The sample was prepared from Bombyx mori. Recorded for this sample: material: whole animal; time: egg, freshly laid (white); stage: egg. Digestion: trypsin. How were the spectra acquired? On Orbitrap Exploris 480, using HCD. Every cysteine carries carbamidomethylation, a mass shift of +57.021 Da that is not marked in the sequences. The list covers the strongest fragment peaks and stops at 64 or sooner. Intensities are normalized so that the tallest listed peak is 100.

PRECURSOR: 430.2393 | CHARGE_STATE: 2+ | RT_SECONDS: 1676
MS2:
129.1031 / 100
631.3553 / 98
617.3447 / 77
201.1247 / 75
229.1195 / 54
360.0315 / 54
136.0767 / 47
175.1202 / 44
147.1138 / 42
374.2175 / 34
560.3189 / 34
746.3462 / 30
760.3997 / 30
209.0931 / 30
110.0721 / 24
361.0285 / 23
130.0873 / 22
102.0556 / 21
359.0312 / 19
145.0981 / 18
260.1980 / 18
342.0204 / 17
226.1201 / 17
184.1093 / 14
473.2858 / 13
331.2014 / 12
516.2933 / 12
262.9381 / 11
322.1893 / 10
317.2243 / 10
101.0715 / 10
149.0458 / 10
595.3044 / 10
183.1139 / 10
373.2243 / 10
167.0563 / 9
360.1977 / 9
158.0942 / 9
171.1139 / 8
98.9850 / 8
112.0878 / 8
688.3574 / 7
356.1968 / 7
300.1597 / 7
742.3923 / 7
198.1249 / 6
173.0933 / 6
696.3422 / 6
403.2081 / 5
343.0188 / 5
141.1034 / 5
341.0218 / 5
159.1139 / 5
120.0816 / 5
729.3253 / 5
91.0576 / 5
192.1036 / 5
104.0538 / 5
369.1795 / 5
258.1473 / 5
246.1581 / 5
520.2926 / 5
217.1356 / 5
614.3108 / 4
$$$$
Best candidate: VEASVGAAR, confident
Molecular formula: C35H62N12O13
Species: Bombyx mori
Observed mass: 858.464 Da
Assignments:
| m/z | ion |
|---|---|
| 102.0556 | Imm-E |
| 112.0878 | Imm-R-NH3 |
| 158.0942 | y1-NH3 |
| 175.1202 | y1 |
| 201.1247 | a2 |
| 229.1195 | b2 |
| 246.1581 | y2 |
| 258.1473 | ASV internal |
| 300.1597 | b3 |
| 369.1795 | b4-H2O |
| 374.2175 | y4 |
| 473.2858 | y5 |
| 560.3189 | y6 |
| 631.3553 | y7 |
| 742.3923 | y8-H2O |
| 760.3997 | y8 |